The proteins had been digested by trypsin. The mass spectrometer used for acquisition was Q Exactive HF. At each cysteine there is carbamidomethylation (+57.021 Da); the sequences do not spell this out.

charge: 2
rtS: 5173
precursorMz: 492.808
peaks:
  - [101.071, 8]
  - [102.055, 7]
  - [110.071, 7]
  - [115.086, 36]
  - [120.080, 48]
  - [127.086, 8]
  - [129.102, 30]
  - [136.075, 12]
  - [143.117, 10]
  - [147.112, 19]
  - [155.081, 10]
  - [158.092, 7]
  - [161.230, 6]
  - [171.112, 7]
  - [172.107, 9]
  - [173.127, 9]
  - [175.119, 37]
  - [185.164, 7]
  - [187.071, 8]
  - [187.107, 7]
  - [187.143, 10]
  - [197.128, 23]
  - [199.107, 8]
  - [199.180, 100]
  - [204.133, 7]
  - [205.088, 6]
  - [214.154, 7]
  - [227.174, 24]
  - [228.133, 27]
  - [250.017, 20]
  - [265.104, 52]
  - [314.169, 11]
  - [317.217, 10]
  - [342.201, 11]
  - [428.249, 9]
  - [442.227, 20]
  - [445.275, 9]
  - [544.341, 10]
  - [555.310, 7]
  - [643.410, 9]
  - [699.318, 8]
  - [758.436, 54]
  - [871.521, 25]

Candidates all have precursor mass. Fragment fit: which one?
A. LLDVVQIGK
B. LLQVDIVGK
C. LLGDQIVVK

The answer is A.

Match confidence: high, 99%
Peaks accounted for: 101.071 (Q immonium), 129.102 (y_1-H2O), 147.112 (y_1), 187.107 (y_2-NH3), 199.180 (a_2), 204.133 (y_2), 227.174 (b_2), 314.169 (internal-DVV), 317.217 (y_3), 342.201 (b_3), 428.249 (y_4-NH3), 442.227 (internal-DVVQ), 445.275 (y_4), 544.341 (y_5), 643.410 (y_6), 758.436 (y_7), 871.521 (y_8)